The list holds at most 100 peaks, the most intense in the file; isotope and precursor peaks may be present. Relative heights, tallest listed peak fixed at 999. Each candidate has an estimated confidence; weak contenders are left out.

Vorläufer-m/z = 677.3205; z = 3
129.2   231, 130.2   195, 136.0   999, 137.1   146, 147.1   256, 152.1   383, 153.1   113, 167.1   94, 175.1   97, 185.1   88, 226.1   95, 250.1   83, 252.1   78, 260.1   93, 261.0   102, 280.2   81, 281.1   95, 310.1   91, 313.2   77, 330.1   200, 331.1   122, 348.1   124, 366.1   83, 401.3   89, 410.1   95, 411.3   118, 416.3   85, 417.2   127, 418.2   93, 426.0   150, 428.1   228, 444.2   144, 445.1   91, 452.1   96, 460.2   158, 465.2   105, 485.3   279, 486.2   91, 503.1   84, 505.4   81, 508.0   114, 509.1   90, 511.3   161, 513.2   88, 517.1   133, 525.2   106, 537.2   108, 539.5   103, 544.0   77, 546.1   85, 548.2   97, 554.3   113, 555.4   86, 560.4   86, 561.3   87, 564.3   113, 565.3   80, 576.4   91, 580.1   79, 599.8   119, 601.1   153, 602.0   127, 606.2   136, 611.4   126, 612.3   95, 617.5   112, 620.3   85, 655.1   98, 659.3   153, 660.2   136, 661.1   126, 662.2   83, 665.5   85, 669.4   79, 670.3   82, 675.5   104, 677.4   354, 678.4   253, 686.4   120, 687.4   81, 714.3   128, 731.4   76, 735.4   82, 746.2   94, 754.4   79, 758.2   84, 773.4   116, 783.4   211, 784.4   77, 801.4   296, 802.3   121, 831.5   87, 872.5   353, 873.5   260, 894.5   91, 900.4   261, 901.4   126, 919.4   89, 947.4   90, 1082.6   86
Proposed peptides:
- MERPSISVIS[+79.9663]PTS[+79.9663]PGALK, 0.70
- MERPSISVISPT[+79.9663]S[+79.9663]PGALK, 0.15
- MERPSISVIS[+79.9663]PT[+79.9663]SPGALK, 0.15
Same sequence; the site is what is uncertain.
Protein: Regulating synaptic membrane exocytosis protein 1 (Rims1, Q99NE5)
Organism: Mus musculus
Observed mass: 2028.940 Da
Identified fragments, assuming the first:
* 147.1 = y1
* 485.3 = y5
* 261.0 = b2
* 417.2 = b3
* 714.3 = b6
* 401.3 = b7++
* 900.4 = b8
* 313.2 = y3-H2O
* 554.3 = y6-H3PO4
* 919.4 = y9-H3PO4
* 1082.6 = b10-H3PO4
* 872.5 = a8
* 801.4 = b7 or b15-H3PO4++
* 486.2 = y5 iso1
* 901.4 = b8 iso1

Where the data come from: The sample under study is from Mus musculus. Acquired on Orbitrap Fusion Lumos. MS2 resolution: low (0.5 m/z tolerance).